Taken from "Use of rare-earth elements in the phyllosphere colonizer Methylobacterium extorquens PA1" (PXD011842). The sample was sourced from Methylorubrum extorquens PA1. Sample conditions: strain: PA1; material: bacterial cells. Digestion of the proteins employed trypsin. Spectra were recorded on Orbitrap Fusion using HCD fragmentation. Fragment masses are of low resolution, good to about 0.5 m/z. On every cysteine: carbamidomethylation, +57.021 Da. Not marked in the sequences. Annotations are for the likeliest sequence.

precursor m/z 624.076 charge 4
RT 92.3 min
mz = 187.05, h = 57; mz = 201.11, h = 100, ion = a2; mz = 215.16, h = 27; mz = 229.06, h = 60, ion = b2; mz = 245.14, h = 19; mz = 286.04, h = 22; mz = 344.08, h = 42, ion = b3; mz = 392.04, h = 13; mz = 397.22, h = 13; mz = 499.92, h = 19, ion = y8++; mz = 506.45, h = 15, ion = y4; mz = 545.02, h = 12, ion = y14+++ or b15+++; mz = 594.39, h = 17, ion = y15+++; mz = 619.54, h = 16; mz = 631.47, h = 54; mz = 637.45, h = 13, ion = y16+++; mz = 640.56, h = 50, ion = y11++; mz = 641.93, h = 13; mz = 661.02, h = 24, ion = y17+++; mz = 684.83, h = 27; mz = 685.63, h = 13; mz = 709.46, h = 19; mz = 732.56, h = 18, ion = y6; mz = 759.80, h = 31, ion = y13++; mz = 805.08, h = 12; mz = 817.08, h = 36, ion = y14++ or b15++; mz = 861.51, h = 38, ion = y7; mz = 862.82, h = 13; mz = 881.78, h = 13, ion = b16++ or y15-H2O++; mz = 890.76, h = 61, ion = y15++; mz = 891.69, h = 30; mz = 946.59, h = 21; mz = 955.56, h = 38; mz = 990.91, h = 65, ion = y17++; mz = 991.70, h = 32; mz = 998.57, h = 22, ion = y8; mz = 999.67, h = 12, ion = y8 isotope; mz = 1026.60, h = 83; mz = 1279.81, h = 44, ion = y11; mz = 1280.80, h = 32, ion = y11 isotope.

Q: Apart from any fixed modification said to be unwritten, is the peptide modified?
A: No, none.

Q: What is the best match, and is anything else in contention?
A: VEDVAAEFDTHPAIHEILAFIR (confidence 99%)

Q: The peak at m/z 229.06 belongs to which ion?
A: What appears at m/z 229.06 is b2, namely the first 2 residues (VE), charge 1+.

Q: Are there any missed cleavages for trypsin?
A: Zero.